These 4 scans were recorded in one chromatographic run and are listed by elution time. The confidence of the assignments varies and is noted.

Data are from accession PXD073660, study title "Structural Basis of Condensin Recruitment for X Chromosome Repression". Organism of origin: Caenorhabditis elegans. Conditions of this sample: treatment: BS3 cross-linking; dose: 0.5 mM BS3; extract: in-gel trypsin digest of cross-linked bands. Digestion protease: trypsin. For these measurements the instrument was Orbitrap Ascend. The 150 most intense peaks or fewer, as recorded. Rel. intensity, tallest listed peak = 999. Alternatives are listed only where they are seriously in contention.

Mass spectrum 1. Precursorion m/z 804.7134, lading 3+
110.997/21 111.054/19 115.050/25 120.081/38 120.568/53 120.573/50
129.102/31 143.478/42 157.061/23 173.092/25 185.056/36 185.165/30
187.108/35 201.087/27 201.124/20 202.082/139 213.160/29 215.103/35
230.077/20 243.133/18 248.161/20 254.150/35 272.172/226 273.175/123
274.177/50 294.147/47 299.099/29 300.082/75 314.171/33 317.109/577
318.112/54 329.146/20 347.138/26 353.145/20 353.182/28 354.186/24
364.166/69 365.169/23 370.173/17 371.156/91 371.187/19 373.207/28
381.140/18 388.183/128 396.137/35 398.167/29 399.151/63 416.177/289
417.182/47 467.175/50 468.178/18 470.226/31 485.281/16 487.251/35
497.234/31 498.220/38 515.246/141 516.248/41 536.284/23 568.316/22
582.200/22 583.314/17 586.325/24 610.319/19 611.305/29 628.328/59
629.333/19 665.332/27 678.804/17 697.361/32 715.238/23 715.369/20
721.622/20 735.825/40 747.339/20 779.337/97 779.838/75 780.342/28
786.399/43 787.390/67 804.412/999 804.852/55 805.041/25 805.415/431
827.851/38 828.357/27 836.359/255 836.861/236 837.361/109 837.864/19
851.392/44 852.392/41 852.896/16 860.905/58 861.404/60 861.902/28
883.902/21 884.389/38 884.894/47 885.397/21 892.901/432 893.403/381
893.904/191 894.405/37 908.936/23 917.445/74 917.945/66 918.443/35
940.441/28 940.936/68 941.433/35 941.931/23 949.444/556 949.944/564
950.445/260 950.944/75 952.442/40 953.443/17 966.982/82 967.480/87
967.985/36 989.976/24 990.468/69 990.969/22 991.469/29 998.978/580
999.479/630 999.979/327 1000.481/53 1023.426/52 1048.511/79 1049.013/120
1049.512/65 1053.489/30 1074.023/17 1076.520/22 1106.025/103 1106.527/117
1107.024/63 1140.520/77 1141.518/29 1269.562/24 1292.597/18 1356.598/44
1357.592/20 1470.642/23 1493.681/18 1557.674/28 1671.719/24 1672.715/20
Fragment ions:
129.102 y(1)-H2O
185.056 b(2)-NH3
185.165 int VI-CO
187.108 int DV-CO
202.082 b(2)
213.160 int VI
215.103 int DV
230.077 int ND
294.147 y(2)
299.099 b(3)-H2O
300.082 b(3)-NH3
314.171 int DVV
317.109 b(3)
318.112 b(3) isotope
329.146 int NDV
388.183 a(4)
398.167 b(4)-H2O
399.151 b(4)-NH3
416.177 b(4)
417.182 b(4) isotope
487.251 a(5)
497.234 b(5)-H2O
498.220 b(5)-NH3
515.246 b(5)
516.248 b(5) isotope
536.284 y(4)
610.319 b(6)-H2O
611.305 b(6)-NH3
628.328 b(6)
629.333 b(6) isotope
665.332 y(5)
678.804 y(12)++
735.825 y(13)++
747.339 y(14)-CH4SO++
779.337 y(14)++
779.838 y(14)++ isotope
780.342 y(14)++ 2nd isotope
787.390 y(7)-CH4SO
827.851 y(15)-NH3++
828.357 y(15)-NH3++ isotope
836.359 y(15)++
836.861 y(15)++ isotope
837.361 y(15)++ 2nd isotope
837.864 y(15)++ 3rd isotope
851.392 y(7)
852.392 y(7) isotope
860.905 y(16)-CH4SO++
861.404 y(16)-CH4SO++ isotope
861.902 y(16)-CH4SO++ 2nd isotope
883.902 y(16)-H2O++
884.389 y(16)-NH3++
884.894 y(16)-NH3++ isotope
885.397 y(16)-NH3++ 2nd isotope
892.901 y(16)++
893.403 y(16)++ isotope
893.904 y(16)++ 2nd isotope
894.405 y(16)++ 3rd isotope
917.445 y(17)-CH4SO++
917.945 y(17)-CH4SO++ isotope
918.443 y(17)-CH4SO++ 2nd isotope
940.441 y(17)-H2O++
940.936 y(17)-NH3++
941.433 y(17)-NH3++ isotope
941.931 y(17)-NH3++ 2nd isotope
949.444 y(17)++
949.944 y(17)++ isotope
950.445 y(17)++ 2nd isotope
950.944 y(17)++ 3rd isotope
952.442 y(8)
953.443 y(8) isotope
966.982 y(18)-CH4SO++
967.480 y(18)-CH4SO++ isotope
967.985 y(18)-CH4SO++ 2nd isotope
989.976 y(18)-H2O++
990.468 y(18)-NH3++
990.969 y(18)-NH3++ isotope
991.469 y(18)-NH3++ 2nd isotope
998.978 y(18)++
999.479 y(18)++ isotope
999.979 y(18)++ 2nd isotope
1000.481 y(18)++ 3rd isotope
1048.511 y(19)++
1049.013 y(19)++ isotope
1049.512 y(19)++ 2nd isotope
1053.489 y(9)
1074.023 y(20)-CH4SO++
1076.520 y(10)-CH4SO
1106.025 y(20)++
1106.527 y(20)++ isotope
1107.024 y(20)++ 2nd isotope
1140.520 y(10)
1141.518 y(10) isotope
1269.562 y(11)
1292.597 y(12)-CH4SO
1356.598 y(12)
1357.592 y(12) isotope
1470.642 y(13)
1493.681 y(14)-CH4SO
1557.674 y(14)
1671.719 y(15)
1672.715 y(15) isotope
Best match: SNDVVILNSNSESTTGEENKM[Oxidation]K (confidence 0.99)
Precursor error: +2.6 ppm
Share of listed intensity explained: 75%
Source protein: Condensin complex subunit capg-1 (capg-1, G5EFJ4)
Neutral mass: 2411.118 Da

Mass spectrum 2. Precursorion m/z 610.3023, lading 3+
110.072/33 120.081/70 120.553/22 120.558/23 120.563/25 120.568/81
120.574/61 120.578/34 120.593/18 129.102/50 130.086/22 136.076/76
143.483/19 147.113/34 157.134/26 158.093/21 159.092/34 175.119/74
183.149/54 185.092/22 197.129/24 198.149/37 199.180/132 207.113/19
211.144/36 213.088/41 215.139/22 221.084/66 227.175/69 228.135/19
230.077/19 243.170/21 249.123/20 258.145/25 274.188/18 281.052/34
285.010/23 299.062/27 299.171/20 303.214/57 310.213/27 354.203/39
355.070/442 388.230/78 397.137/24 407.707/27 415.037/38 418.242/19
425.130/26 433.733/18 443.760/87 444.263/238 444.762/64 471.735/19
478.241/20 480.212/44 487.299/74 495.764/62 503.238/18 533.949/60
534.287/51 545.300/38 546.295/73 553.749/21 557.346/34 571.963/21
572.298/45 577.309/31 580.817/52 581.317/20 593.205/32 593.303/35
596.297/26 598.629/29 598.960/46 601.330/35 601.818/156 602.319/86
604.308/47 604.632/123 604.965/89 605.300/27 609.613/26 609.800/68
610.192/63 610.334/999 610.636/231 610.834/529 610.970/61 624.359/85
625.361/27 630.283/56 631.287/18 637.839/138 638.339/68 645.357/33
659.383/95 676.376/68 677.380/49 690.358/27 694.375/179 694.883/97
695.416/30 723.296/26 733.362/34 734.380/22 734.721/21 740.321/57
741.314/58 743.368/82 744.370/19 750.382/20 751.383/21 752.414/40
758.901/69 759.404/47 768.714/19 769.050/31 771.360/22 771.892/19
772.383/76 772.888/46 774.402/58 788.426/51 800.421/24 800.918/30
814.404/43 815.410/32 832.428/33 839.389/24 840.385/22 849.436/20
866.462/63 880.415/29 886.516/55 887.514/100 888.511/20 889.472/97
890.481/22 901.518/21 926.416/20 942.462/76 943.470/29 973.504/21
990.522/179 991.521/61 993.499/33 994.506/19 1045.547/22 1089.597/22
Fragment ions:
129.102 y(1)-H2O
130.086 y(1)-NH3
147.113 y(1)
230.077 b(2)
299.171 int LNA
303.214 y(2)
418.242 y(3)
425.130 b(4)-NH3
495.764 y(8)++
533.949 y(14)+++
534.287 y(14)+++ isotope
545.300 y(9)++
546.295 y(4)
571.963 y(15)+++
572.298 y(10)-NH3++
580.817 y(10)++
581.317 y(10)++ isotope
604.308 p-H2O+++
604.632 p-NH3+++
604.965 p-NH3+++ isotope
605.300 p-NH3+++ 2nd isotope
637.839 y(11)++
638.339 y(11)++ isotope
659.383 y(5)
694.375 y(12)++
694.883 y(12)++ isotope
723.296 b(7)-NH3
740.321 b(7)
750.382 y(13)-NH3++
758.901 y(13)++
759.404 y(13)++ isotope
788.426 y(6)
800.421 y(14)++
800.918 y(14)++ isotope
839.389 b(8)
889.472 y(7)
890.481 y(7) isotope
973.504 y(8)-NH3
990.522 y(8)
991.521 y(8) isotope
1089.597 y(9)
Best match: DNT[Dehydrated]ELNAVTTELQDRK (confidence 0.80) or D[Dehydrated]NTELNAVTTELQDRK (confidence 0.05) or anything else (confidence 0.15)
Same sequence; the site is what is uncertain.
Source protein: Chromosome condensation protein dpy-27 (dpy-27, P48996)
Neutral mass: 1827.885 Da

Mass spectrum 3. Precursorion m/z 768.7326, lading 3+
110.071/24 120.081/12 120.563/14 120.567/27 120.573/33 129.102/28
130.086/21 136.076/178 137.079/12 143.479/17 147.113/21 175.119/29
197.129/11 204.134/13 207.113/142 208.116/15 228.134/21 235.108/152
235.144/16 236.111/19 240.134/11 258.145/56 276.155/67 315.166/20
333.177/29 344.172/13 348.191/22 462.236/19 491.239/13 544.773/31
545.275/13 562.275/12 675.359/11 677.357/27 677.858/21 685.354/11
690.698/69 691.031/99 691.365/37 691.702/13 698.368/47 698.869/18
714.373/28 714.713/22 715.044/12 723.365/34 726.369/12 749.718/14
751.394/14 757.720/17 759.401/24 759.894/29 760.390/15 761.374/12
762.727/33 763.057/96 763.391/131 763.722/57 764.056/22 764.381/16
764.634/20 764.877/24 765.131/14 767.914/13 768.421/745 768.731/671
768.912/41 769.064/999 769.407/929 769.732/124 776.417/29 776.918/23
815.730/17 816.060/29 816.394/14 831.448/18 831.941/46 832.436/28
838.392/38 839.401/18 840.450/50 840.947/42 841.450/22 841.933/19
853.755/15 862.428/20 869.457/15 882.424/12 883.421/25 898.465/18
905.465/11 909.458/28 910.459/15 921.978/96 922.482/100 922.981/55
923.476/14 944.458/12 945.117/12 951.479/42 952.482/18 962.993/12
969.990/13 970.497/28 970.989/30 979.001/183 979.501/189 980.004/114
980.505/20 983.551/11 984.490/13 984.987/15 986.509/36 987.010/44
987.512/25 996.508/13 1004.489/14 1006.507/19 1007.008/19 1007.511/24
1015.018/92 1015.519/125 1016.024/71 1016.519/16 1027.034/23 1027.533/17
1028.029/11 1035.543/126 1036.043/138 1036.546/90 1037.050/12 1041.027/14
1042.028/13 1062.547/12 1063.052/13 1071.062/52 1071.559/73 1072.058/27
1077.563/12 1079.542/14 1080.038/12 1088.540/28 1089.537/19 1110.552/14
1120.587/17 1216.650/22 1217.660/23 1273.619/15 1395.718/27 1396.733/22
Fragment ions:
110.071 Imm-H
120.081 Imm-F
129.102 y(1)-H2O
130.086 y(1)-NH3
136.076 Imm-Y
137.079 Imm-Y isotope
147.113 y(1)
207.113 a(2)
208.116 a(2) isotope
228.134 int LN
235.108 b(2)
236.111 b(2) isotope
258.145 y(2)-H2O
276.155 y(2)
348.191 b(3)
462.236 b(4)
544.773 y(8)++
545.275 y(8)++ isotope
562.275 int NYQR
677.357 b(11)++
677.858 b(11)++ isotope
690.698 y(16)+++
691.031 y(16)+++ isotope
691.365 y(16)+++ 2nd isotope
691.702 y(16)+++ 3rd isotope
698.368 y(11)++
698.869 y(11)++ isotope
714.373 y(17)+++
714.713 y(17)+++ isotope
715.044 y(17)+++ 2nd isotope
723.365 y(5)
762.727 p-H2O+++
763.057 p-NH3+++
763.391 p-NH3+++ isotope
763.722 p-NH3+++ 2nd isotope
764.056 p-NH3+++ 3rd isotope
768.731 p+++
769.064 p+++ isotope
776.417 y(12)++
776.918 y(12)++ isotope
831.448 y(13)-H2O++
831.941 y(13)-NH3++
832.436 y(13)-NH3++ isotope
838.392 y(6)
839.401 y(6) isotope
840.450 y(13)++
840.947 y(13)++ isotope
841.450 y(13)++ 2nd isotope
909.458 b(7)
910.459 b(7) isotope
921.978 y(14)++
922.482 y(14)++ isotope
922.981 y(14)++ 2nd isotope
923.476 y(14)++ 3rd isotope
951.479 y(7)
952.482 y(7) isotope
969.990 y(15)-H2O++
970.497 y(15)-H2O++ isotope
979.001 y(15)++
979.501 y(15)++ isotope
980.004 y(15)++ 2nd isotope
980.505 y(15)++ 3rd isotope
1006.507 b(8)
1007.511 b(8) isotope
1015.018 b(16)++
1015.519 b(16)++ isotope
1016.024 b(16)++ 2nd isotope
1016.519 b(16)++ 3rd isotope
1027.034 y(16)-NH3++
1027.533 y(16)-NH3++ isotope
1028.029 y(16)-NH3++ 2nd isotope
1035.543 y(16)++
1036.043 y(16)++ isotope
1036.546 y(16)++ 2nd isotope
1037.050 y(16)++ 3rd isotope
1062.547 y(17)-NH3++
1063.052 y(17)-NH3++ isotope
1071.062 y(17)++
1071.559 y(17)++ isotope
1072.058 y(17)++ 2nd isotope
1079.542 b(17)++
1080.038 b(17)++ isotope
1088.540 y(8)
1089.537 y(8) isotope
1216.650 b(10)
1217.660 b(10) isotope
1395.718 y(11)
1396.733 y(11) isotope
Best match: YALNYQRPPLHIDK[Carbamidomethyl]FDEK (confidence 0.45) or YALNYQRPPLHIDKFD[Carbamidomethyl]EK (confidence 0.20) or YALNYQRPPLHIDKFDE[Carbamidomethyl]K (confidence 0.05) or anything else (confidence 0.30)
Same sequence; the site is what is uncertain.
Neutral mass: 2303.176 Da

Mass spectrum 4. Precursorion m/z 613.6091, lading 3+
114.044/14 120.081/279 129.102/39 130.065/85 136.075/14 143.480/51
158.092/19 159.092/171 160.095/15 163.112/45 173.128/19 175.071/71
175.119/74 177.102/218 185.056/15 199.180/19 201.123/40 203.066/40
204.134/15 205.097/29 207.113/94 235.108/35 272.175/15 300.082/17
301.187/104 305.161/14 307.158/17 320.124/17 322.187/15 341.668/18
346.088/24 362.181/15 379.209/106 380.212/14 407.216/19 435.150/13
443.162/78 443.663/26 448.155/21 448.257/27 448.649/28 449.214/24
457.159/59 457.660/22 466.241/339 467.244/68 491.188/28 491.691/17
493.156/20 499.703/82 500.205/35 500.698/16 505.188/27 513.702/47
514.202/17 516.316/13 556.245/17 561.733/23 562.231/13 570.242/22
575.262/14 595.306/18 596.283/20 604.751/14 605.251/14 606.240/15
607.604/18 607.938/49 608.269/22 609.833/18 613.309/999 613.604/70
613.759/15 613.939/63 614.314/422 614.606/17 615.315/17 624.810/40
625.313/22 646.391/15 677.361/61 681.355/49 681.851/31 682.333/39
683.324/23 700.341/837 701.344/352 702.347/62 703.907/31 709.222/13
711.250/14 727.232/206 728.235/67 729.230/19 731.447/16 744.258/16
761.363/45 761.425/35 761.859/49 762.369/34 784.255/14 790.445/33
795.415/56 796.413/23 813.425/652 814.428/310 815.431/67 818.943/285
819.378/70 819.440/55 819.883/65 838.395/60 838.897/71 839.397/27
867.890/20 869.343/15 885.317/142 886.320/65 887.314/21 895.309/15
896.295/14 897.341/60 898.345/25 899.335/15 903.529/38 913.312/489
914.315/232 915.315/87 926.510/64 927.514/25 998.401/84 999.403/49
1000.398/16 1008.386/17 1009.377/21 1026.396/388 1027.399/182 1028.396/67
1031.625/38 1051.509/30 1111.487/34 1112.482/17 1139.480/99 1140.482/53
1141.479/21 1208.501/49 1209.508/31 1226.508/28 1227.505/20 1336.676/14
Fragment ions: none made
Best match: none found
Neutral mass: 1837.805 Da